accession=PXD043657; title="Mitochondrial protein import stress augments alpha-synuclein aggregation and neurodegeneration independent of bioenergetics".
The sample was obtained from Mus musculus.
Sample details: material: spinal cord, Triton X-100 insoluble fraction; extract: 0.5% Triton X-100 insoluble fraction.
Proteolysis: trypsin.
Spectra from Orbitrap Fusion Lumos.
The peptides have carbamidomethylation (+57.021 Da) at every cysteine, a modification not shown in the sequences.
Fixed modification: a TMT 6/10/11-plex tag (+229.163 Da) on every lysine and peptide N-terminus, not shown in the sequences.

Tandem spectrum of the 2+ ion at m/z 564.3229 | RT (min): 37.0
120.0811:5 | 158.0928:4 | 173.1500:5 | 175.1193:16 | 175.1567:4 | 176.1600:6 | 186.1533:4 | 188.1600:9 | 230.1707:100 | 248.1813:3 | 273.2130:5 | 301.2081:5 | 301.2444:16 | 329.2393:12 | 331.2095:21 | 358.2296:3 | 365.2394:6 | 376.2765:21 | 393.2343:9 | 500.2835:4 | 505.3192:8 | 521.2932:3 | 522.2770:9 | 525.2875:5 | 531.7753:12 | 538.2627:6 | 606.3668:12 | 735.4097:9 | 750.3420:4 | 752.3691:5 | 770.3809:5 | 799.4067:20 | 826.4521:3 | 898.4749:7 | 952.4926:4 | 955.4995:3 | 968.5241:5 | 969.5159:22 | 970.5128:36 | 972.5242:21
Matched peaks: 175.1193 is y1 +R; 331.2095 is y3 +GV; 799.4067 is y8; 329.2393 is b1 +V; 158.0928 is y1-NH3; 301.2444 is a1; 230.1707 is whole tag
Call: VPGAQDGVR [fairly confident, 90%]
Monoisotopic mass: 1126.6298 Da
Error: +1.3 ppm
Share of listed intensity explained: 41%
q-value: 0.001
Measured neutral mass: 1126.631 Da
Order not shown by the fragments: P2-D6, G7-V8